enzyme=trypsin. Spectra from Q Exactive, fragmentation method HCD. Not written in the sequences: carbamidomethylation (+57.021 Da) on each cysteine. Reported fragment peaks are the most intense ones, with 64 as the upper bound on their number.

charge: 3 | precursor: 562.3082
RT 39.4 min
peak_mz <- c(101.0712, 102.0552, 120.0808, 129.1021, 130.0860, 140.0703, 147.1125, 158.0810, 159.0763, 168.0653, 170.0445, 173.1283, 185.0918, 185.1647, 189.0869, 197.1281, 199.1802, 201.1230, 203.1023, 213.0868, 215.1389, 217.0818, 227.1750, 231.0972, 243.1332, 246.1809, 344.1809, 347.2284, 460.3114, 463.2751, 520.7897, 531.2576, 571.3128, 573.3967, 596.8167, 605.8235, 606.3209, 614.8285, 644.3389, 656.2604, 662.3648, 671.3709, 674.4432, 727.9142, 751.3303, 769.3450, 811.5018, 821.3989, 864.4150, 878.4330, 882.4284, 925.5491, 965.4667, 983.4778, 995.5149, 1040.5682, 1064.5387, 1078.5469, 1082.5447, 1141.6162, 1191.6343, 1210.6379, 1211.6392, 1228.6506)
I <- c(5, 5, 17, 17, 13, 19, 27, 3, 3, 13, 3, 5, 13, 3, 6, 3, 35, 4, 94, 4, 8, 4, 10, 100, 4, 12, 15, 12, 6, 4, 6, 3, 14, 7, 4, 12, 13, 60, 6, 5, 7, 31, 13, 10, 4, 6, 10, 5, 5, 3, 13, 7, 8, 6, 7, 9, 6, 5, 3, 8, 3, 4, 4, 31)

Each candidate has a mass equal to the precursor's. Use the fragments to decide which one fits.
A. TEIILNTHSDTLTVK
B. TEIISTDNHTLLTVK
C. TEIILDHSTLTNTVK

TEIISTDNHTLLTVK, listed as B. Number of matched b and y ions: 10 for A, 19 for B and 9 for C.

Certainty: 0.99
Peak annotations:
147.1125	y1 +K
246.1809	y2 +V
347.2284	y3 +T
460.3114	y4 +L
573.3967	y5 +L
674.4432	y6 +T
811.5018	y7 +H
925.5491	y8 +N
463.2751	y8++
1040.5682	y9 +D
520.7897	y9++
1141.6162	y10 +T
571.3128	y10++
1228.6506	y11 +S
614.8285	y11++
671.3709	y12++ +I
727.9142	y13++ +I
231.0972	b2 +TE
344.1809	b3 +I
129.1021	y1-H2O
130.0860	y1-NH3
1210.6379	y11-H2O
605.8235	y11-H2O++
606.3209	y11-NH3++
662.3648	y12-H2O++
213.0868	b2-H2O
203.1023	a2
173.1283	int. IS-CO
189.0869	int. ST
197.1281	int. TL-H2O
199.1802	int. II-CO
201.1230	int. IS
215.1389	int. TL
217.0818	int. TD
227.1750	int. II
243.1332	int. EI
102.0552	imm. E
1211.6392	y11-H2O M+1